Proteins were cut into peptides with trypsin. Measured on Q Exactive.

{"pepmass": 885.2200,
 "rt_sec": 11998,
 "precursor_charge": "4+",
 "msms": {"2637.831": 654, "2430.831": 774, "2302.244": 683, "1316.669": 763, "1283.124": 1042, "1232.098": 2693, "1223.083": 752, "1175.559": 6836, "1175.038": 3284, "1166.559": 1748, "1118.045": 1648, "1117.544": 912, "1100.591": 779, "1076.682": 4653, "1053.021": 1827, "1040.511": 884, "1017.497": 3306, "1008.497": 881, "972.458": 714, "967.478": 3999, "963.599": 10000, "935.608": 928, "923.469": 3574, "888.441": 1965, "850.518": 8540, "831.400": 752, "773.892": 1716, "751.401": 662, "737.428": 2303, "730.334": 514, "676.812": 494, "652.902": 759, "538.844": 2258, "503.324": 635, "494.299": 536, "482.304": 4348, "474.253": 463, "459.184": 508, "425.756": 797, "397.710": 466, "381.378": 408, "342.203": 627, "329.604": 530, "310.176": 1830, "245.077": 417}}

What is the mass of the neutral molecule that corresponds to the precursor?
Taking the proton mass 1.00728 off the m/z and then multiplying by 4 gives 3536.851 Da.

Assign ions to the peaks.
245.077 int(DE) | 310.176 y2 | 342.203 int(LLD) | 425.756 b8 2+ | 482.304 b9 2+ | 494.299 y4 | 538.844 b10 2+ | 652.902 b12 2+ | 737.428 b7 | 751.401 y6 | 773.892 y13 2+ | 831.400 y14 2+ | 850.518 b8 | 923.469 y16 2+ | 935.608 a9 | 963.599 b9 | 1008.497 y18-H2O 2+ | 1017.497 y18 2+ | 1053.021 y19 2+ | 1076.682 b10 | 1100.591 y9 | 1117.544 y20 2+ | 1118.045 y20 2+ M+1 | 1166.559 y21-NH3 2+ | 1175.038 y21 2+ | 1223.083 y22-NH3 2+ | 1316.669 y11

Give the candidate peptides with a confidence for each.
ALVREPAILLLDEATSALDTESEHLVQEAIYK
Estimated probability: 0.99

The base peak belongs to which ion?
Ion: b9. m/z: 963.599. Corresponds to the first 9 residues (ALVREPAIL), charge 1+.